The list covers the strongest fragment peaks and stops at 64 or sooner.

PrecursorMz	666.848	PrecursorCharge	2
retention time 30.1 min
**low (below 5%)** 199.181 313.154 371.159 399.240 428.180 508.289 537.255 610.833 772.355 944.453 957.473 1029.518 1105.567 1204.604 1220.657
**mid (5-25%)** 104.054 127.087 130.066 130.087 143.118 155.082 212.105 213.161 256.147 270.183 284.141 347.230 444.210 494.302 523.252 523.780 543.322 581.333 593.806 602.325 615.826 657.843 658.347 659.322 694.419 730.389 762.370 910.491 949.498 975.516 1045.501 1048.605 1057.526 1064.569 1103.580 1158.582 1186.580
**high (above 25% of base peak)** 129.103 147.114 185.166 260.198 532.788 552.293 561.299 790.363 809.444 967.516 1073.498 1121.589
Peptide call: ELREMMPWLK
Posterior probability: 99%
Lower-ranked matches: none close
Modifications: none; Theoretical neutral mass: 1331.6730 Da; Intensity explained: 33%; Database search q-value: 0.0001; Source protein: Ketol-acid reductoisomerase (NADP(+)) (ilvC, A0A8S0XBV1); Location: 320-329; Organism: Acididesulfobacillus acetoxydans; Measured neutral mass: 1331.681 Da
Peak annotations: 104.05 imm. M | 129.10 y1-H2O | 130.09 y1-NH3 | 147.11 y1 | 260.20 y2 | 399.24 b3 | 444.21 b7++ | 537.26 b8++ | 602.33 y9++ | 657.84 precursor-H2O++ | 658.35 precursor-H2O++ 13C | 659.32 b5 | 762.37 a6 | 772.36 b6-H2O | 790.36 b6 | 1045.50 a8 | 1073.50 b8 | 1158.58 a9 | 1186.58 b9
Probably mixed in: LVGPGTDLSFSIK [z=2] - 213.16 b2 | 270.18 b3 | 347.23 y3 | 494.30 y4 | 581.33 y5 | 694.42 y6 | 809.44 y7 | 910.49 y8 | 967.52 y9 | 1064.57 y10 | 1121.59 y11 | 1220.66 y12

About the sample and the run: Organism: Acididesulfobacillus acetoxydans. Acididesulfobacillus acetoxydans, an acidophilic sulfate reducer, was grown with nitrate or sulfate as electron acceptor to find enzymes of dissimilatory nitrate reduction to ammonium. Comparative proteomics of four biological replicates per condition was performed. Experimental condition: strain: DSM 29876; material: cells; medium: anoxic basal medium with glycerol and yeast extract; time: mid-exponential phase; treatment: sulfate as electron acceptor (20 mM sulfate). Enzymatic digestion was performed using trypsin. MS instrument: Orbitrap Exploris 480 | fragmentation: HCD.